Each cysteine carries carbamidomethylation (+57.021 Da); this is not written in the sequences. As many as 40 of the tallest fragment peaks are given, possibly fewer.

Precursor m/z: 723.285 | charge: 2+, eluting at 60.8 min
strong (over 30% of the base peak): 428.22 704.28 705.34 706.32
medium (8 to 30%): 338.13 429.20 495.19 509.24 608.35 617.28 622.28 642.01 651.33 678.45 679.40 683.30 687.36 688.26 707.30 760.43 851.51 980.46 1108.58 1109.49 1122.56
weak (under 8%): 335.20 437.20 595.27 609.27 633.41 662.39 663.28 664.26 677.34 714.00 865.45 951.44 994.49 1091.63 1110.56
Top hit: YTNSSADNEECR
Match confidence: 90%
Modified residues: only the fixed ones
Monoisotopic mass: 1444.5525 Da
Explained intensity: 6%
Backbone bonds with an ion: 3 of 11
Order not fixed by the main ion series: T2-S4, S5-E10, C11-R12
Matched peaks:
- 335.20: y2
- 980.46: y8
- 642.01: y11++

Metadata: The sample under study is from Homo sapiens. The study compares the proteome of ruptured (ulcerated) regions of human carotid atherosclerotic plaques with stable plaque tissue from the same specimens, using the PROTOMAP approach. Recorded for this sample: material: carotid atherosclerotic plaque tissue; clinical group: carotid atherosclerosis; method: SDS-PAGE in-gel tryptic digest, label-free LC-MS/MS; fraction: gel band 21. Digestion enzyme: trypsin. Frag. method: CID. Low-resolution MS/MS; allow 0.5 m/z on fragment masses.